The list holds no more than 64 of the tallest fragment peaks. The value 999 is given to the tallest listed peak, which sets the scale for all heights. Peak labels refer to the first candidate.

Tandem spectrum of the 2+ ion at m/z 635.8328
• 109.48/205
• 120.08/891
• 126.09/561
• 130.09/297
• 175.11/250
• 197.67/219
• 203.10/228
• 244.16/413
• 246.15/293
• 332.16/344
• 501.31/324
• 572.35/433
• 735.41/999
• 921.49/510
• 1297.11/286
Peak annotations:
- 244.16: y2+
- 501.31: y4+
- 572.35: y5+
- 735.41: y6+
- 921.49: y7+
- 203.10: b2+
- 130.09: y1-NH3+
- 332.16: b3-H2O+
- 175.11: a2+
- 120.08: F immonium
Best hit: TTFWYATRPK [near certain]
Elemental formula: C61H87N15O15
Error: +0.3 ppm
Share of listed intensity explained: 75%
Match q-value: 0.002
Cleavage: one end was not made by the enzyme
Residues the ladder does not order: T7-R8, P9-K10

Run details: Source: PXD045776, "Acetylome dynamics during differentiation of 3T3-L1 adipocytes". This sample is of Mus musculus origin. Recorded for this sample: strain: 3T3-L1; material: differentiating adipocyte cells; extract: acetyl-lysine peptide immunoaffinity enrichment. Proteins were cut into peptides with trypsin. Acquisition was done on Q Exactive HF.